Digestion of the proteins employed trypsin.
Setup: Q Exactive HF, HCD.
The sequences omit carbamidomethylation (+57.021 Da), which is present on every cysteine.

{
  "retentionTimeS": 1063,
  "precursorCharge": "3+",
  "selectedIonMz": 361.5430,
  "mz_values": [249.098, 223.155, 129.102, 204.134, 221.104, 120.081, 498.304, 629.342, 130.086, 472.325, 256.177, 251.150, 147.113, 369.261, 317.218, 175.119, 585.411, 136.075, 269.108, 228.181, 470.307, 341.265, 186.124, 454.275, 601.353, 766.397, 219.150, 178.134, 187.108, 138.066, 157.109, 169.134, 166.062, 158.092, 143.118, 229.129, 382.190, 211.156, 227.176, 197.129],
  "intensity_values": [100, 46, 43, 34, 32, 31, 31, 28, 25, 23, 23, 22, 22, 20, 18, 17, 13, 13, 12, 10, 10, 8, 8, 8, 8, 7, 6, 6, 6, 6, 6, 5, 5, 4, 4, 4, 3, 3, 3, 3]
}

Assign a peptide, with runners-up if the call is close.
1. RVLEMHIGK [confident]

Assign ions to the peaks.
m/z 120.081: b2-NH3^2
m/z 129.102: y1-H2O
m/z 130.086: y1-NH3
m/z 147.113: y1
m/z 186.124: y2-H2O
m/z 187.108: y2-NH3
m/z 204.134: y2
m/z 223.155: int. HI-CO
m/z 228.181: a2
m/z 251.150: int. HI
m/z 256.177: b2
m/z 269.108: int. MH
m/z 317.218: y3
m/z 341.265: a3
m/z 369.261: b3
m/z 382.190: int. MHI
m/z 454.275: y4
m/z 470.307: a4
m/z 498.304: b4
m/z 601.353: a5
m/z 629.342: b5
m/z 766.397: b6